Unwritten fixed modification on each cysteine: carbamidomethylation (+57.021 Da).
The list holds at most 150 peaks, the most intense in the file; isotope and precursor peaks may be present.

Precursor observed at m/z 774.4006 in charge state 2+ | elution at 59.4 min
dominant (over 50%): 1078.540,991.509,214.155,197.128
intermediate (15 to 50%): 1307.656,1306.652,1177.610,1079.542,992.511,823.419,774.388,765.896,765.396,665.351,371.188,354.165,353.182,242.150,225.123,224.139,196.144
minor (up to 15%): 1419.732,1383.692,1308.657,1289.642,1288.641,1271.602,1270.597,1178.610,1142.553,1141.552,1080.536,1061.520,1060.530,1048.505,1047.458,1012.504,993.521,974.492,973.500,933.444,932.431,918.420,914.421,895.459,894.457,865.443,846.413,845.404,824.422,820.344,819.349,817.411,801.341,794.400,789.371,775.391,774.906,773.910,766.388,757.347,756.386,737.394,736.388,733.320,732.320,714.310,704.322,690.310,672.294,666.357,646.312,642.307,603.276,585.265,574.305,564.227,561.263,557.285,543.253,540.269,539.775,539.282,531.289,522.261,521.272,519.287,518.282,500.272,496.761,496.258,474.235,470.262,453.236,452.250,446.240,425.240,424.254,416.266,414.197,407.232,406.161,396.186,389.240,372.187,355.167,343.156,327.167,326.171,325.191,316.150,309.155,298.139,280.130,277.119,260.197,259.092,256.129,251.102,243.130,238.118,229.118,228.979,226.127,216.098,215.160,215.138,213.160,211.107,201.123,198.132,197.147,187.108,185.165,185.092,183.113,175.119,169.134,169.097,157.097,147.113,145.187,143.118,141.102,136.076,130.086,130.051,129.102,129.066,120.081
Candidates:
- QIEVSPASAFEELK - firm
PTMs: none; Formula: C69H110N16O24; Monoisotopic mass: 1546.7879 Da; Bond coverage: 13 of 13; Neutral mass: 1546.787 Da
Peak annotations: y9 at 991.509, a2 at 214.155, y10 at 1078.540, y12 at 1306.652, y9+i at 992.511, b3-NH3 at 354.165, y10+i at 1079.542, y11 at 1177.610, b3-H2O at 353.182, b2 at 242.150, y12+i at 1307.656, p-H2O(2+) at 765.396, b3 at 371.188, b2-NH3 at 225.123, y7 at 823.419, b2-H2O at 224.139, p-H2O(2+)+i at 765.896, y5 at 665.351, y1 at 147.113, y11+i at 1178.610, b4-H2O at 452.250, y9(2+) at 496.258, y1-H2O at 129.102, imm(F) at 120.081, b5-NH3 at 540.269, y8 at 894.457, y4 at 518.282, y6 at 736.388, y2 at 260.197, internal-EVS-H2O at 298.139, b12-H2O at 1270.597, b5-H2O at 539.282, y12-H2O at 1288.641, internal-VS at 187.108, internal-PASAFE at 603.276, b4-NH3 at 453.236, internal-EV-CO at 201.123, internal-SPA at 256.129, internal-EV at 229.118, y7+i at 824.422, y1-NH3 at 130.086, b9-H2O at 865.443, y3 at 389.240, y12-H2O+i at 1289.642, internal-PA at 169.097, y10-H2O at 1060.530, a2+i at 215.160, b11-H2O at 1141.552, y9(2+)+i at 496.761, b12-H2O+i at 1271.602, internal-PASA at 327.167, b4 at 470.262, y8+i at 895.459, y9-H2O at 973.500, internal-FEE at 406.161, internal-PASAF at 474.235, internal-FE at 277.119, internal-SP at 185.092, b3-NH3+i at 355.167, internal-PA-CO at 141.102, y6+i at 737.394, internal-EVS at 316.150, internal-SP-CO at 157.097, y5+i at 666.357, y13 at 1419.732, y10(2+) at 539.775, internal-SPA-H2O at 238.118, b10-H2O at 1012.504, y4-H2O at 500.272, b11-H2O+i at 1142.553, internal-EV-H2O at 211.107, y10+2i at 1080.536, internal-EE at 259.092, b8-H2O at 794.400, b2-NH3+i at 226.127, y9+2i at 993.521, y4+i at 519.287, y12+2i at 1308.657

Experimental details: For digestion, trypsin was used. Instrument used: Orbitrap Exploris 480. Fragmentation used: HCD.